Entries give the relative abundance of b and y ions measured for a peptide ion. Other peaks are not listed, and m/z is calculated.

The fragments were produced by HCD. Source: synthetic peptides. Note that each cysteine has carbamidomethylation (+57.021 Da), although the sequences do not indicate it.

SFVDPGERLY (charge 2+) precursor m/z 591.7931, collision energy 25
182.08 3 y1
235.11 81 b2
334.18 16 b3
367.70 34 y6 2+
425.21 6 y7 2+
449.20 18 b4
451.27 2 y3
474.74 4 y8 2+
501.26 1 b9 2+
548.28 1 y9 2+
580.31 1 y4
637.33 5 y5
734.38 100 y6
849.41 37 y7
948.48 23 y8
1001.51 1 b9

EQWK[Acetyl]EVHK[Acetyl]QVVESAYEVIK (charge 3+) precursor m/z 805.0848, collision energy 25
147.11 4 y1
258.11 28 b2
260.20 8 y2
359.27 3 y3
444.19 4 b3
519.28 3 y9 2+
639.32 17 b9 2+
651.37 8 y5
688.85 23 b10 2+
717.90 4 y12 2+
722.41 11 y6
738.39 8 b11 2+
743.34 3 b5
786.43 41 y13 2+
809.44 40 y7
835.96 23 y14 2+
900.48 58 y15 2+
938.48 58 y8
963.47 3 b15 2+
985.53 71 y16 2+
1037.55 59 y9
1078.57 100 y17 2+
1136.62 17 y10
1264.68 4 y11

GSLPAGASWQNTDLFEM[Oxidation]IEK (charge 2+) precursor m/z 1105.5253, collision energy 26
276.16 2 y2
536.27 10 y4
554.29 7 b7
641.33 5 b8
665.32 5 y5
812.39 5 y6
827.40 2 b9
925.47 5 y7
955.46 5 b10
976.96 100 y17 2+
1033.50 10 y18 2+
1040.50 5 y8
1141.54 5 y9
1255.59 7 y10
1383.65 7 y11
1569.73 5 y12
1656.76 5 y13

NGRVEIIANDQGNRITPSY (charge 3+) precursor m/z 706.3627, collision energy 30
182.08 35 y1
269.11 20 y2
366.17 66 y3
391.73 3 b7 2+
427.24 4 b4
454.24 2 y8 2+
467.21 6 y4
556.28 7 b5
669.37 18 b6
736.40 3 y6
769.40 28 b14 2+
782.45 14 b7
825.94 22 b15 2+
850.44 4 y7
853.49 9 b8
876.46 100 b16 2+
907.46 11 y8
968.50 17 b18 2+
973.51 11 y17 2+
1035.52 6 y9
1082.56 8 b10

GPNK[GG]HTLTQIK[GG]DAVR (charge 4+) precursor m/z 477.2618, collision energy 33
155.08 4 b2
175.12 18 y1
269.12 2 b3
274.19 9 y2
324.66 2 b5 2+
345.22 31 y3
351.70 5 y5 2+
375.19 3 b6 2+
408.24 4 y6 2+
420.24 9 y10 3+
431.73 7 b7 2+
460.25 100 y4
482.25 10 b8 2+
511.26 3 b4
522.79 5 y8 2+
546.28 24 b9 2+
546.64 3 y12 3+
579.34 6 y9 2+
602.83 10 b10 2+
648.32 5 b5
698.39 1 y11 2+
702.39 24 y5
749.37 3 b6
815.47 7 y6
819.46 2 y12 2+
862.45 4 b7
963.50 2 b8
1044.58 1 y8
1091.56 3 b9

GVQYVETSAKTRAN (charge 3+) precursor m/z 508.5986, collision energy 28
133.06 8 y1
157.10 23 b2
285.16 17 b3
360.20 1 y3
424.73 15 y8 2+
448.22 3 b4
461.25 6 y4
489.25 36 y9 2+
538.79 44 y10 2+
589.34 3 y5
620.32 100 y11 2+
660.38 4 y6
676.33 36 b6
684.35 79 y12 2+
696.37 1 b13 2+
747.41 5 y7
848.46 5 y8
977.50 6 y9
1076.57 3 y10

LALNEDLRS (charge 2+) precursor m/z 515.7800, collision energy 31
185.13 53 b2
262.15 7 y2
298.21 5 b3
375.24 51 y3
490.26 18 y4
619.30 36 y5
733.35 100 y6
846.43 87 y7
917.47 44 y8

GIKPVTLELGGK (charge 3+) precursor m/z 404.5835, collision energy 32
147.11 22 y1
171.11 11 b2
187.62 2 y4 2+
204.13 32 y2
261.16 100 y3
298.69 1 b6 2+
299.21 4 b3
308.69 1 y6 2+
374.24 72 y4
396.26 7 b4
457.27 2 y9 2+
495.33 23 b5
503.28 50 y5
596.38 22 b6
616.37 22 y6
709.46 5 b7
717.41 7 y7
816.48 2 y8
838.50 2 b8
913.54 3 y9

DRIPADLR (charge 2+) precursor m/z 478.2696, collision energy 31
175.12 11 y1
272.14 6 b2
286.16 2 y5 2+
288.20 100 y2
385.22 3 b3
420.76 12 y7 2+
553.31 15 b5
571.32 13 y5
668.34 73 b6
684.40 6 y6
781.42 3 b7

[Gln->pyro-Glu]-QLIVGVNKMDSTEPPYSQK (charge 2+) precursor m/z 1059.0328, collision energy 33
147.11 5 y1
275.17 4 y2
338.21 19 b3
362.20 16 y3
437.28 19 b4
494.30 27 b5
525.27 4 y4
593.37 4 b6
622.32 15 y5
705.83 1 y12 2+
719.37 100 y6
762.85 3 y13 2+
840.90 4 y15 2+
848.41 3 y7
890.43 2 y16 2+
966.54 5 b9
1036.49 7 y9
1081.57 5 b10
1151.52 7 y10
1168.60 1 b11
1282.56 8 y11
1398.69 6 b13
1410.66 4 y12
1524.70 7 y13
1680.79 3 y15

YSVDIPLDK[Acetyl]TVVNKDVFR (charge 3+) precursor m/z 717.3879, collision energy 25
251.10 11 b2
421.26 1 y3
465.20 10 b4
578.28 5 b5
624.36 2 y10 2+
681.87 2 y11 2+
738.41 2 y12 2+
778.42 4 y6
786.94 100 y13 2+
843.48 13 y14 2+
877.49 2 y7
901.00 32 y15 2+
950.53 25 y16 2+
976.56 2 y8
994.05 13 y17 2+
1077.61 2 y9

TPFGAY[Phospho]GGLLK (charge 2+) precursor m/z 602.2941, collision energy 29
147.11 11 y1
199.11 16 b2
260.20 7 y2
346.18 10 b3
373.28 1 y3
401.20 2 y7 2+
403.20 3 b4
429.71 3 y8 2+
474.23 3 b5
487.32 5 y5
503.24 37 y9 2+
551.77 100 y10 2+
717.26 1 b6
730.35 9 y6
801.39 13 y7
831.31 3 b8
858.41 67 y8
944.39 6 b9
1005.48 47 y9
1057.48 2 b10
1102.53 4 y10

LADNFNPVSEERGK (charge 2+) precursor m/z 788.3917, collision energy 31
147.11 1 y1
185.13 8 b2
204.13 2 y2
300.16 7 b3
360.24 5 y3
414.20 9 b4
451.24 4 y8 2+
489.28 9 y4
508.26 3 y9 2+
561.27 11 b5
581.80 2 y10 2+
618.32 6 y5
638.82 10 y11 2+
675.31 7 b6
696.33 11 y12 2+
705.35 25 y6
731.85 9 y13 2+
804.42 7 y7
871.43 1 b8
901.47 100 y8
1015.52 40 y9
1162.59 10 y10
1276.63 3 y11
1391.66 5 y12